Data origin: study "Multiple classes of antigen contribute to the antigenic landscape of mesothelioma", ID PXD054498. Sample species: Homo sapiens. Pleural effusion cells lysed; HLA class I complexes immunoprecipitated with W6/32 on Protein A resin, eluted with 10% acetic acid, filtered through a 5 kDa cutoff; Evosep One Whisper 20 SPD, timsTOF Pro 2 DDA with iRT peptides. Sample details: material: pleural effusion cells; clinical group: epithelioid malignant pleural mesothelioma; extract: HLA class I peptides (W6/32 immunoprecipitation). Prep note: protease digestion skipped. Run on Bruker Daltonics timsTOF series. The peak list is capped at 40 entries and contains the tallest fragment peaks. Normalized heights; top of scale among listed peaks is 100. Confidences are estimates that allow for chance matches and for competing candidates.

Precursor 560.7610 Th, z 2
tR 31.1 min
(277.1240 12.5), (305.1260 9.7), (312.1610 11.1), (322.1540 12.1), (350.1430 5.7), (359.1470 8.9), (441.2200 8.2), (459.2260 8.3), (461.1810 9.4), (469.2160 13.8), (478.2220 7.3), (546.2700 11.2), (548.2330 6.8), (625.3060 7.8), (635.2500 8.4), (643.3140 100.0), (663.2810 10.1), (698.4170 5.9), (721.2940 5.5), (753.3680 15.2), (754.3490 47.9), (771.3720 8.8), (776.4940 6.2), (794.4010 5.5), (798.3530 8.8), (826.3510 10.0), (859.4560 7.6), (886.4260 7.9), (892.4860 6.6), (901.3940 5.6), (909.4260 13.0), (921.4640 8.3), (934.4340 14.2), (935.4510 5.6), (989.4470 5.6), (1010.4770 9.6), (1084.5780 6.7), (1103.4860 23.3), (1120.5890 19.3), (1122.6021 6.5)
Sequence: WYQPSFHGV
Assignment confidence: 0.99
PTMs: none; Chemical formula: C55H69N13O13; Calculated monoisotopic mass: 1119.5138 Da; Matched intensity: 57%; Bonds covered: 6 of 8; Order not fixed by the main ion series: H7-V9
Ion assignments: 312.1610: y3, 322.1540: y6 2+, 350.1430: b2, 441.2200: y4-H2O, 459.2260: y4, 461.1810: b3-NH3, 469.2160: int(PSFH), 478.2220: b3, 546.2700: y5, 625.3060: y6-H2O, 643.3140: y6, 753.3680: y7-H2O, 754.3490: y7-NH3, 771.3720: y7, 934.4340: y8, 935.4510: y8 isotope